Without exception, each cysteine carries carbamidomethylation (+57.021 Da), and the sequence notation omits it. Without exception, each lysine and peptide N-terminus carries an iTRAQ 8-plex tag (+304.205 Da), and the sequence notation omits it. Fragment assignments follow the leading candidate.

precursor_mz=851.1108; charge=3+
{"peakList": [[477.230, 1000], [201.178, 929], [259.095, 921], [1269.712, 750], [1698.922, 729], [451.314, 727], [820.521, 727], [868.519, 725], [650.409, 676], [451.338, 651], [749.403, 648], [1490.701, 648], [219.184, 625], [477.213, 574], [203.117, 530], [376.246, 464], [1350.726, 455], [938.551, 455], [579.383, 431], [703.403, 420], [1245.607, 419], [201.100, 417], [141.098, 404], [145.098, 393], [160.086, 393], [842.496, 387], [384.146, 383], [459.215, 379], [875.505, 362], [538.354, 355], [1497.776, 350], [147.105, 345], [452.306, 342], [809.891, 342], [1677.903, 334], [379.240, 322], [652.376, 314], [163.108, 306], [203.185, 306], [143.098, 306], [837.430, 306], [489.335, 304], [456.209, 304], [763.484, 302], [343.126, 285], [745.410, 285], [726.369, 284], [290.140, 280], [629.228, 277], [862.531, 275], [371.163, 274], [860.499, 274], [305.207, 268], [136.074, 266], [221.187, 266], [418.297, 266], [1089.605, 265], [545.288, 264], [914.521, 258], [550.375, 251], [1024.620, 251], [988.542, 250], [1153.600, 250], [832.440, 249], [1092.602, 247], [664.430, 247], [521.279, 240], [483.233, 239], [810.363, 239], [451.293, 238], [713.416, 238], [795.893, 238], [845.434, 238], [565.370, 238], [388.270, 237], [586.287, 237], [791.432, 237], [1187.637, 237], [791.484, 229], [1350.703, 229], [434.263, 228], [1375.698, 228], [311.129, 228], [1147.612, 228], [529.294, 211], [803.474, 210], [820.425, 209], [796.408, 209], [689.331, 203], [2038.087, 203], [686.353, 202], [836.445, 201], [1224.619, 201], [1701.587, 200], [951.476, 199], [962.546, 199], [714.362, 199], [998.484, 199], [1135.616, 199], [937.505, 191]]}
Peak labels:
* 451.314 = y1 +K
* 579.383 = y2 +Q
* 650.409 = y3 +A
* 763.484 = y4 +L
* 820.521 = y5 +G
* 845.434 = y12^2
* 434.263 = b1 +E
* 521.279 = b2 +S
* 749.403 = b4 +ID
* 1375.698 = b9
* 1490.701 = b10 +D
* 809.891 = b11^2 +Q
* 951.476 = b14^2 +IGL
* 836.445 = y12-H2O^2
Candidate peptides:
  ESIDLHDNFDQIGLAQK | very high
Mods: only the fixed ones
Elemental formula: C98[13C]14H179N29[15N]2O36
Mass error: -17.0 ppm
Share of listed intensity explained: 17%
Backbone bonds with an ion: 12 of 16
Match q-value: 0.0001
Residues the ladder does not order: I3-D4, H6-F9

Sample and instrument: The sample analysed here came from Arachis hypogaea. Experimental condition: run type: fraction series; material: shell; extract: high-pH reversed-phase peptide fraction; itraq channels: mixed treatment conditions. Digestion enzyme: trypsin. Instrument of acquisition: TripleTOF 5600.